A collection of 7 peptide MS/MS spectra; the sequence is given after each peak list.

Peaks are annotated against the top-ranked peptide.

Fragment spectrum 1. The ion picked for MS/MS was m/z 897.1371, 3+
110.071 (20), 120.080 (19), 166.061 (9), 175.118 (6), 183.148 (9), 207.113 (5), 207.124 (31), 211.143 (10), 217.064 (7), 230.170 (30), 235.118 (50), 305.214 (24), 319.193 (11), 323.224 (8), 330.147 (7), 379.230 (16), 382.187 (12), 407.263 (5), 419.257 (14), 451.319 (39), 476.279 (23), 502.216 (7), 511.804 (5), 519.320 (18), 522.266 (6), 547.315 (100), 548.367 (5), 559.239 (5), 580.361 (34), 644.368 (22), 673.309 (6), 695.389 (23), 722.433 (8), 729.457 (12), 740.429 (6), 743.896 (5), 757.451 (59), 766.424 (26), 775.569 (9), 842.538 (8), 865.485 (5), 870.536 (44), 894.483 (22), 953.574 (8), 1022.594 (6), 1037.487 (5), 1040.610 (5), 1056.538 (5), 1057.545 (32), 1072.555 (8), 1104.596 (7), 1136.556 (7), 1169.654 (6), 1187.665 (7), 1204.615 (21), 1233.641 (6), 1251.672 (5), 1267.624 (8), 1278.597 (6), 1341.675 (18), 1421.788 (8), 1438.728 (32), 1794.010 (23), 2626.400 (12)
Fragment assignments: 110.071: imm. H, 120.080: imm. F, 183.148: internal PI-CO, 207.124: internal PH-CO, 211.143: internal PI, 235.118: internal PH, 305.214: intact tag, 382.187: internal FPH, 419.257: b1, 451.319: y1, 476.279: b2, 519.320: a3, 547.315: b3, 580.361: y2, 644.368: b4, 673.309: internal PHFYQ, 695.389: y3, 729.457: a5, 740.429: b5-NH3, 757.451: b5, 766.424: y4, 842.538: a6, 870.536: b6, 894.483: y5, 953.574: b7-CH4SO, 1040.610: b8-CH4SO, 1057.545: y6, 1104.596: b8, 1187.665: b9-CH4SO, 1204.615: y7, 1251.672: b9, 1341.675: y8, 1421.788: b11-CH4SO, 1438.728: y9
Hits:
* (+304.21)-NGAPIIM(+15.99)SFPHFYQADEK(+304.21) (prob. 0.99)
Monoisotopic mass: 2688.3867 Da; Share of listed intensity explained: 75%; Protein: Lysosome membrane protein 2 (Scarb2, O35114)

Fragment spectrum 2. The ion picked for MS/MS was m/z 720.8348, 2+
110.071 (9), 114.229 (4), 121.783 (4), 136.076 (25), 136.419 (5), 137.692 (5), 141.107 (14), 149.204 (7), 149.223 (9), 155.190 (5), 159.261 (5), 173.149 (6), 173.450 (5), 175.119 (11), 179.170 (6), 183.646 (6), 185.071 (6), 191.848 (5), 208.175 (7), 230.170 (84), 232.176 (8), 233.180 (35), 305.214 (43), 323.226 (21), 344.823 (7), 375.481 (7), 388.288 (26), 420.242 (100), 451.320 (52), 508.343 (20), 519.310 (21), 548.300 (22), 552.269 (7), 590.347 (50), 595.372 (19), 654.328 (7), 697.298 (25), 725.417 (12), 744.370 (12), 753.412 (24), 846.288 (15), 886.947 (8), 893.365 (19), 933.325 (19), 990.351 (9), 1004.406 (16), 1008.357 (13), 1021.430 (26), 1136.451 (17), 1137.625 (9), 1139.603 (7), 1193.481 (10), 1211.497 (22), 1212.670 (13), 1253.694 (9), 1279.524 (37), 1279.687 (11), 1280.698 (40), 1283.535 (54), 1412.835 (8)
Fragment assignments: 305.214: intact tag, 420.242: b1, 451.320: y1, 508.343: y2, 548.300: b2, 595.372: y3, 697.298: b3, 744.370: y4, 846.288: b4, 893.365: y5, 933.325: b5, 990.351: b6, 1004.406: y6-NH3, 1021.430: y6
Hits:
* [+304.2071]-DQC[+45.9877]C[+45.9877]SGK[+304.2071] (prob. 0.90)
Protein: Oxysterol-binding protein 1 (Osbp, Q3B7Z2)

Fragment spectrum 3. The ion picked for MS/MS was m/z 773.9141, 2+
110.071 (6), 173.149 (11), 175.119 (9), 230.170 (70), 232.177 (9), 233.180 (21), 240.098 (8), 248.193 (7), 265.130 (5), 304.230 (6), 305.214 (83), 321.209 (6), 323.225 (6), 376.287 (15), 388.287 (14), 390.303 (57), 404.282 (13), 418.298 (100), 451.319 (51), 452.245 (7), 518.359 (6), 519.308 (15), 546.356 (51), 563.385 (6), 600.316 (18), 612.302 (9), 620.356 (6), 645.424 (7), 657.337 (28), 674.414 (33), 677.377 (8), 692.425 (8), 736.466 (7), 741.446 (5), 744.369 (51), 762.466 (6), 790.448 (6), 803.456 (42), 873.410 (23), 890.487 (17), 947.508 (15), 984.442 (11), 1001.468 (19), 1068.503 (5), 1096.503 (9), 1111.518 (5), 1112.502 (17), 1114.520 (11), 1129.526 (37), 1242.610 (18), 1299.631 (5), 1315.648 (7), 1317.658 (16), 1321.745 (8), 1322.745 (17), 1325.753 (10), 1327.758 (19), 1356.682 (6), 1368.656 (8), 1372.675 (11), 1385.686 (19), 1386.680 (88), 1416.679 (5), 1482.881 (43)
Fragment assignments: 305.214: intact tag, 390.303: a1, 418.298: b1, 451.319: y1, 518.359: a2, 546.356: b2, 600.316: y2, 657.337: y3, 674.414: b3, 744.369: y4, 803.456: b4, 873.410: y5, 890.487: b5, 947.508: b6, 984.442: y6-NH3, 1001.468: y6, 1096.503: b7, 1111.518: y7-H2O, 1112.502: y7-NH3, 1129.526: y7
Hits:
* [+304.2071]-IQQESGC[+45.9877]K[+304.2071] (prob. 0.90)
Protein: Far upstream element-binding protein 1 (Fubp1, Q91WJ8)

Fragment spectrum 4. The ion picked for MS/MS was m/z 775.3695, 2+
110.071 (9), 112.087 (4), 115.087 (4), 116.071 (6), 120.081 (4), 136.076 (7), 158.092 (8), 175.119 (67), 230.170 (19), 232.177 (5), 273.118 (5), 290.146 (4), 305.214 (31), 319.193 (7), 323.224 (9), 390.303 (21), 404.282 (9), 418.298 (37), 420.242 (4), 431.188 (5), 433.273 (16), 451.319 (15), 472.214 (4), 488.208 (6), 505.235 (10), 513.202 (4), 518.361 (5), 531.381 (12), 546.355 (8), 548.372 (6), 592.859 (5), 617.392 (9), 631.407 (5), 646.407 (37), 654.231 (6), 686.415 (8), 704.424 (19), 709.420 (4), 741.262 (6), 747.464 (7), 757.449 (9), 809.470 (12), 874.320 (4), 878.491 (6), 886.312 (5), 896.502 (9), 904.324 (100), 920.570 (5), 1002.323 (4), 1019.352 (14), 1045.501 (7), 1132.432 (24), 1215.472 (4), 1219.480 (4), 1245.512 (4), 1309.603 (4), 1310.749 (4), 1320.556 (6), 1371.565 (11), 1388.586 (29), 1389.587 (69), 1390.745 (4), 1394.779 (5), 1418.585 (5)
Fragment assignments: 112.087: imm. R-NH3, 136.076: imm. Y, 158.092: y1-NH3, 175.119: y1, 273.118: y2-NH3, 290.146: y2, 305.214: intact tag, 390.303: a1, 418.298: b1, 488.208: y4-NH3, 505.235: y4, 531.381: b2, 646.407: b3, 654.231: y5, 741.262: y6, 809.470: b4, 878.491: b5-H2O, 886.312: y7-H2O, 896.502: b5, 904.324: y7, 1002.323: y8-NH3, 1019.352: y8, 1045.501: b6, 1132.432: y9
Hits:
* [+304.2071]-ILDYSC[+45.9877]SQDR (prob. 0.90)

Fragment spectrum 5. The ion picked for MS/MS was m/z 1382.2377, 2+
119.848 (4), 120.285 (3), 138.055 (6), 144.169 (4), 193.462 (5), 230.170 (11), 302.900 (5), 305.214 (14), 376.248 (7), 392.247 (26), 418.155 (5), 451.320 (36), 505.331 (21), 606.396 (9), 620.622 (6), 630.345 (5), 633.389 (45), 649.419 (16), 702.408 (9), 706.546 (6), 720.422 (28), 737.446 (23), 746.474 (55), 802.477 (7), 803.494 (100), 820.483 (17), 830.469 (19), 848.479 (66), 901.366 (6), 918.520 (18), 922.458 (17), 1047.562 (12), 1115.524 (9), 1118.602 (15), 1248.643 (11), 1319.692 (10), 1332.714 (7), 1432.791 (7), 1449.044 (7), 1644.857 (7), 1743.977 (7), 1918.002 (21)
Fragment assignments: 305.214: intact tag, 392.247: b1, 451.320: y1, 505.331: b2, 633.389: b3, 649.419: y3, 702.408: b4-H2O, 720.422: b4, 746.474: y4, 803.494: y5, 820.483: a5, 830.469: b5-H2O, 848.479: b5, 918.520: y6, 1047.562: y7, 1118.602: y8, 1332.714: b10
Hits:
* (+304.21)-SLQSQPGTQTLAEAEDGPPTK(+304.21) (prob. 0.99)
Monoisotopic mass: 2762.4583 Da; Share of listed intensity explained: 71%; Protein: Target of EGR1 protein 1 (Toe1, Q9D2E2)

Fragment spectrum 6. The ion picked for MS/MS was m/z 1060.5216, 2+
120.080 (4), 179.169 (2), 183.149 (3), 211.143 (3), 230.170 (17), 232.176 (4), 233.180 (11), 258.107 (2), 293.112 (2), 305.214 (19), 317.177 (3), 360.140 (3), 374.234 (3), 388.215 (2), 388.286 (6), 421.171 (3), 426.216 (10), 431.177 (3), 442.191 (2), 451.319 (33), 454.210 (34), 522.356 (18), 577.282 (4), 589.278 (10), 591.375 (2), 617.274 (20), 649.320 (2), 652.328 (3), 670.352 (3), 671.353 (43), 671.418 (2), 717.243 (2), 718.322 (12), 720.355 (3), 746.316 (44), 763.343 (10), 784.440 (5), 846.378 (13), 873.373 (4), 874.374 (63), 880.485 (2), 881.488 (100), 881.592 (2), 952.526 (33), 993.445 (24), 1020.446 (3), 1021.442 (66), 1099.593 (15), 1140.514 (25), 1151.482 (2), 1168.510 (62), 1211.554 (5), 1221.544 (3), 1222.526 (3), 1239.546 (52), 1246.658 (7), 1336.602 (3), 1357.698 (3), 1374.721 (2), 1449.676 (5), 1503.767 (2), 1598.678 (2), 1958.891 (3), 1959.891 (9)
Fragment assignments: 120.080: imm. F, 183.149: internal PI-CO, 211.143: internal PI, 258.107: internal EQ, 293.112: internal YE, 305.214: intact tag, 360.140: internal PIC[+45.9877], 421.171: internal YEQ, 426.216: a1, 431.177: internal APIC[+45.9877], 451.319: y1, 454.210: b1, 522.356: y2, 589.278: a2, 617.274: b2, 671.353: y3, 718.322: a3, 746.316: b3, 784.440: y4, 846.378: a4, 874.374: b4, 881.488: y5, 952.526: y6, 993.445: a5, 1021.442: b5, 1099.593: y7, 1140.514: a6, 1151.482: b6-NH3, 1168.510: b6, 1211.554: a7, 1221.544: b7-H2O, 1222.526: b7-NH3, 1239.546: b7, 1246.658: y8, 1336.602: b8, 1357.698: y9-NH3, 1374.721: y9, 1449.676: b9, 1503.767: y10, 1598.678: b10
Hits:
* [+304.2071]-C[+45.9877]YEQFFAPIC[+45.9877]AK[+304.2071] (prob. 0.90)
Protein: LIM domain-binding protein 3 (Ldb3, Q9JKS4)

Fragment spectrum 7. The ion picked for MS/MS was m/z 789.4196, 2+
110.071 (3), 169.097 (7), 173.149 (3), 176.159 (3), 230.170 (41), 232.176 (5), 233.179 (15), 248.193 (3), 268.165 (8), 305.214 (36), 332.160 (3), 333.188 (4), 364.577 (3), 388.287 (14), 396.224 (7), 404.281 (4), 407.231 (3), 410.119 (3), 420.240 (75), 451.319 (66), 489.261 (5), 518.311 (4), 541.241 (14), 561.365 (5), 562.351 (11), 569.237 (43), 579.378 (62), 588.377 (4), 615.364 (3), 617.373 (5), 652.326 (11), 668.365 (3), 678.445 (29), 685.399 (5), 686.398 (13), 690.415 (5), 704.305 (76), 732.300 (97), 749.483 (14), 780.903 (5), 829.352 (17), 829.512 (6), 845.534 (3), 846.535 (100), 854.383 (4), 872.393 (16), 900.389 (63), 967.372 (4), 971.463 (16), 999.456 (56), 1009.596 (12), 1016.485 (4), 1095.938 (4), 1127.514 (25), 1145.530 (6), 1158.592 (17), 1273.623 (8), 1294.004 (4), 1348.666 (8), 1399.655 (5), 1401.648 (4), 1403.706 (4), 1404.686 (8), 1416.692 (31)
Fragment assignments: 169.097: internal PA, 268.165: internal PAV, 305.214: intact tag, 332.160: internal YPA, 396.224: internal PAVQ, 410.119: internal C[+45.9877]YP, 420.240: b1, 451.319: y1, 541.241: a2, 561.365: y2-H2O, 562.351: y2-NH3, 569.237: b2, 579.378: y2, 678.445: y3, 704.305: a3, 732.300: b3, 749.483: y4, 780.903: precursor-NH3(2+), 829.352: b4, 829.512: y5-NH3, 846.535: y5, 872.393: a5, 900.389: b5, 971.463: a6, 999.456: b6, 1009.596: y6, 1127.514: b7, 1158.592: y7
Hits:
* [+304.2071]-DC[+45.9877]YPAVQK[+304.2071] (prob. 0.90)
Protein: Importin subunit beta-1 (Kpnb1, P70168)

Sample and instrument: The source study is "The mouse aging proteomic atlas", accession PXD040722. Organism: Mus musculus. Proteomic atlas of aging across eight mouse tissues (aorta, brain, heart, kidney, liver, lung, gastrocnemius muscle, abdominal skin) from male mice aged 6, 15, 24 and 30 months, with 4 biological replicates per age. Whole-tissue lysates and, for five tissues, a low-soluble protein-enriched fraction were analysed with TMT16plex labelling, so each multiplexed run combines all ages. The protease used was trypsin. Analysis was carried out on Orbitrap Fusion Lumos.